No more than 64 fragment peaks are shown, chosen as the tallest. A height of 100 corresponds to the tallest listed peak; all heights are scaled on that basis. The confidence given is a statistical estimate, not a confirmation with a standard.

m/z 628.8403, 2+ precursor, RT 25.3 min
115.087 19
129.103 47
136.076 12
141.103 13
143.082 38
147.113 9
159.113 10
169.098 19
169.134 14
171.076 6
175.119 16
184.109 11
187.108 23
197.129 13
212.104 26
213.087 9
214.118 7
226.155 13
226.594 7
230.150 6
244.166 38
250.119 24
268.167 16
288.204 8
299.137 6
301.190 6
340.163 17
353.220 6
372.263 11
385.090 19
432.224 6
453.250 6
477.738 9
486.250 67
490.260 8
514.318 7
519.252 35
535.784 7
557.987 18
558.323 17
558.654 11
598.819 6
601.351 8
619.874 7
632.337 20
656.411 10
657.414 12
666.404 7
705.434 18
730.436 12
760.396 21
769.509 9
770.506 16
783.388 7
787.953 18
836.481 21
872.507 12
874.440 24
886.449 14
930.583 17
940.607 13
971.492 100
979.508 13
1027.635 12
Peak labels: a2 (159.113), b2-H2O (169.098), y1 (175.119), b2 (187.108), b3-H2O (268.167), internal PNQ (340.163), y4 (432.224), internal PNQI (453.250), y9-NH3++ (477.738), y9++ (486.250), y5 (519.252), y10++ (535.784), y6 (632.337), y7 (760.396), y8 (874.440), y9 (971.492)
Likeliest peptide: VSVPNQISAGER (high)
Modified residues: none
Precursor mass error: +11.1 ppm
Backbone bonds with an ion: 8 of 11
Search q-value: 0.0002
Neutral mass: 1255.666 Da
Residues the ladder does not order: V1-S2, A9-E11

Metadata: Taxonomy: Arabidopsis thaliana. The study asks how state transitions affect thylakoid protein turnover in Arabidopsis. In vivo 15N labelling was used to measure turnover rates in wild type Col-0 and in stn7-1 and tap38-1 knockout mutants, which are locked in State I and State II respectively. Only two wild-type runs, at labelling time points T0 and T1, are present here. Recorded for this sample: strain: Col-0; genotype: wild type; treatment: 15N metabolic labelling. Protein digestion was performed with trypsin. Measured on Orbitrap Exploris 240 (HCD).